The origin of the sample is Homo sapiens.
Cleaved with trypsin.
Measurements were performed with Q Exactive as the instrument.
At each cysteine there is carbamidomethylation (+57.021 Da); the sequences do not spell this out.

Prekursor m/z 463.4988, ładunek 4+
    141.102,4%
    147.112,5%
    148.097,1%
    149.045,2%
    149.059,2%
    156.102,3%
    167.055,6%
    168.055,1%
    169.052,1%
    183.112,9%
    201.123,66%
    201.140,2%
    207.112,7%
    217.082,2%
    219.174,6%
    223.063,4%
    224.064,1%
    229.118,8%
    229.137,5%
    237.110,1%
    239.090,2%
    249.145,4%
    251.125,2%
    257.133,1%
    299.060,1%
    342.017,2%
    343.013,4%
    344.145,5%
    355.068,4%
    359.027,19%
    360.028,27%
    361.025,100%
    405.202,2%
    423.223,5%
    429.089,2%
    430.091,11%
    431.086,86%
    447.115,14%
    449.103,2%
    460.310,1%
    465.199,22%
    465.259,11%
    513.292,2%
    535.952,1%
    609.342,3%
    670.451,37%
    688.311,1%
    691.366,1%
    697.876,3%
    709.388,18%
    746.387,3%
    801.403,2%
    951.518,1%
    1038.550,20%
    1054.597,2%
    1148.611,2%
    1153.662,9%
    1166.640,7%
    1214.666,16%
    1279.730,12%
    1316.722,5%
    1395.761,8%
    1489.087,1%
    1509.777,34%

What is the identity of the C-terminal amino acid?
The residue is lysine (K).

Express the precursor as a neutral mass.
Computed: 1849.966 Da. Method: (m/z − 1.00728) × 4.

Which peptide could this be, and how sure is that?
  DLLDDLKSELTGKFEK	confident, 99%

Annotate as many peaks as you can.
147.112 y1, 423.223 y3, 709.388 y6, 951.518 y8, 1038.550 y9, 1166.640 y10, 1279.730 y11, 697.876 y12++, 1509.777 y13, 229.118 b2, 746.387 y13-H2O++, 201.123 a2, 344.145 int(LDD)

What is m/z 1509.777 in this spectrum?
The ion at m/z 1509.777 is y13, corresponding to the last 13 residues (DDLKSELTGKFEK), charge 1+.

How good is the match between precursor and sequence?
The calculated m/z is 463.4991, so the error is -0.7 ppm.

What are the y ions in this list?
y1, y3, y6, y8, y9, y10, y11, y12 and y13.

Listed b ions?
b2.